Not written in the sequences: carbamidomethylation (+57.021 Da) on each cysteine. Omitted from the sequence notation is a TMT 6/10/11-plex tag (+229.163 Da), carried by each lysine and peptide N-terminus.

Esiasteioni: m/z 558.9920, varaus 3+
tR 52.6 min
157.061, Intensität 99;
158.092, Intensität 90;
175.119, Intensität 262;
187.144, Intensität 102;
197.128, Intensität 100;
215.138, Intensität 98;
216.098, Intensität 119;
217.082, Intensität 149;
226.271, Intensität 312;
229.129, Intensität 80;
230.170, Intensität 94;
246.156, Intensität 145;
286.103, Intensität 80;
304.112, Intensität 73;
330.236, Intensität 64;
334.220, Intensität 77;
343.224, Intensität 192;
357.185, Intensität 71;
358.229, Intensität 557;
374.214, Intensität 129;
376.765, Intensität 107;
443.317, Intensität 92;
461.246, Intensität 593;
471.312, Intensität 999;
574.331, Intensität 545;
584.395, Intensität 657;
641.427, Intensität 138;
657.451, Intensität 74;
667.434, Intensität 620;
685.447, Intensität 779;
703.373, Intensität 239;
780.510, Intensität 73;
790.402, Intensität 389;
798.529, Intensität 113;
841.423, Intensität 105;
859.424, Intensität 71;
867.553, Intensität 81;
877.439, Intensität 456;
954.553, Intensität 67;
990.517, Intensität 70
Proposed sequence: QLLTLSSELSQAR
Conf.: confident, 99%
Lower-ranked matches: none close
Monoisotopic mass: 1673.9515 Da
Precursor mass error: +1.6 ppm
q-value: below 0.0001
Taxon: Homo sapiens
Annotated peaks: 158.092 is y1-NH3+, 175.119 is y1+, 187.144 is int LT-CO, 197.128 is int LT-H2O, 215.138 is int LT, 216.098 is int SQ, 217.082 is int SE, 229.129 is y2-NH3+, 230.170 is whole tag, 246.156 is y2+, 286.103 is int SSE-H2O, 304.112 is int SSE, 330.236 is a1+, 357.185 is y3-NH3+, 358.229 is b1+, 374.214 is y3+, 443.317 is a2+, 461.246 is y4+, 471.312 is b2+, 574.331 is y5+, 584.395 is b3+, 657.451 is a4+, 667.434 is b4-H2O+, 685.447 is b4+, 703.373 is y6+, 780.510 is b5-H2O+, 790.402 is y7+, 798.529 is b5+, 859.424 is y8-H2O+, 867.553 is b6-H2O+, 877.439 is y8+, 990.517 is y9+

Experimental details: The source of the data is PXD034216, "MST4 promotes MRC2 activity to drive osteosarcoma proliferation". The analysed material came from Homo sapiens. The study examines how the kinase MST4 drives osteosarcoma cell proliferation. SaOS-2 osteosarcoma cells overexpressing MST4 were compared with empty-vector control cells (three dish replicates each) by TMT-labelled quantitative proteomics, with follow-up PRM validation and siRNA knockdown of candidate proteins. Conditions of this sample: strain: SaOS-2; material: osteosarcoma cells; tmt mix: MST4 overexpression and empty vector control, three replicates each. Proteolysis was carried out with trypsin. Setup: Orbitrap Fusion, HCD.